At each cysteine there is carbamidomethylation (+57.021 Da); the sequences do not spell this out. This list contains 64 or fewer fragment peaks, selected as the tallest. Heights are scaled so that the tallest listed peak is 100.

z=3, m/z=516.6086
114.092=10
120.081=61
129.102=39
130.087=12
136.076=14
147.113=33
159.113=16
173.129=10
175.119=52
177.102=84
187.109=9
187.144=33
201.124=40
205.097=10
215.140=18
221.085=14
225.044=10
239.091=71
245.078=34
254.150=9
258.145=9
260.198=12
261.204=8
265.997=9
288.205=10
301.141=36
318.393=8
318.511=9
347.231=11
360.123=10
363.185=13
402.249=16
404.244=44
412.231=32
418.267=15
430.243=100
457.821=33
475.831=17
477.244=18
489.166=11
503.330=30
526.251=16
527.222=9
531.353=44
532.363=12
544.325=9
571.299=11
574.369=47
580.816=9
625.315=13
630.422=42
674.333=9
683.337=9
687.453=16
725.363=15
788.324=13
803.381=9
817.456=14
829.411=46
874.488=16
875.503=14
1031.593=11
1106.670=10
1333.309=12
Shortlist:
  RVSSPM(+15.99)DEVLASLK (confidence 0.99)
Chemical formula: C65H114N18O23S; Calculated mass: 1546.8025 Da; Intensity explained: 32%; Backbone bonds with an ion: 8 of 13; Protein match: Junction-mediating and -regulatory protein (JMY, Q8N9B5); Protein positions: 886-899; Taxon: Homo sapiens; Measured neutral mass: 1546.804 Da; Residues whose order the peaks leave open: R1-S4, P5-M6, D7-E8
Interpreted peaks: 147.113 y1; 260.198 y2; 347.231 y3; 418.267 y4; 531.353 y5; 630.422 y6; 874.488 y8; 430.243 b4; 674.333 b6; 129.102 y1-H2O; 130.087 y1-NH3; 201.124 y4-NH3^2; 412.231 b4-H2O; 725.363 b7-CH4SO; 402.249 a4; 360.123 PM(+15.99)D internal; 489.166 PM(+15.99)DE internal

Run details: The sample analysed here came from Homo sapiens. Protease: trypsin. Dissociation method: HCD.